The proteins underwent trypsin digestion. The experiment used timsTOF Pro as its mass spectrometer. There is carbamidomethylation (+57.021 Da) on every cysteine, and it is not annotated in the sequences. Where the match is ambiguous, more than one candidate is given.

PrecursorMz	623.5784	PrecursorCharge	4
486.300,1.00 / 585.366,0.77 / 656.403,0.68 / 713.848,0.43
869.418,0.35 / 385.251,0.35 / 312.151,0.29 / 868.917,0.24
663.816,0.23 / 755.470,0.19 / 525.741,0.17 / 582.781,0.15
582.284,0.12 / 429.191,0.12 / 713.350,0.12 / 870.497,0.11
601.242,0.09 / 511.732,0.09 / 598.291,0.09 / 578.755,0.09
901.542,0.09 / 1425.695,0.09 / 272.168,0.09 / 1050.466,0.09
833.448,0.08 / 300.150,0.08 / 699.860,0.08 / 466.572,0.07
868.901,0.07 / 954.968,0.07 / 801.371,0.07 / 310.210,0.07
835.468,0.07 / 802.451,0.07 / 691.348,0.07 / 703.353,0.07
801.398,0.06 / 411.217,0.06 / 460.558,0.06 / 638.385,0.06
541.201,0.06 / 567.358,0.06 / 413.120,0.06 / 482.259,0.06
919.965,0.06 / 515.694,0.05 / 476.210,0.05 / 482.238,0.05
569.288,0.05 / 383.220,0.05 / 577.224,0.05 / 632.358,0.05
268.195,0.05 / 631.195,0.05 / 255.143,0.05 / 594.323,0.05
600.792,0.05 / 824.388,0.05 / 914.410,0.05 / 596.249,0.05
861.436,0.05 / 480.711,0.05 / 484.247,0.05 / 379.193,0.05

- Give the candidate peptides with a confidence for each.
    VAEEGDKPSHLYVPVDVAVTLPR, probability 99%

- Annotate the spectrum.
  255.143 y2-NH3, 272.168 y2, 300.150 b3, 312.151 internal PVD, 385.251 y3, 411.217 internal VPVD, 429.191 b4, 482.259 internal PVDVA, 486.300 y4, 525.741 b10++, 567.358 y5-H2O, 582.284 b11++, 582.781 b11++ isotope, 585.366 y5, 598.291 internal PSHLY, 601.242 b6, 638.385 y6-H2O, 656.403 y6, 663.816 b12++, 713.350 b13++, 755.470 y7, 833.448 y15++, 868.917 b16++, 869.418 b16++ isotope, 870.497 y8, 1050.466 b10, 1425.695 b13

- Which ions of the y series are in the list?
  y2, y3, y4, y5, y6, y7, y8 and y15.

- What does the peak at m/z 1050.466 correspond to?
  Identity of m/z 1050.466: b10 - the first 10 residues (VAEEGDKPSH), charge 1+.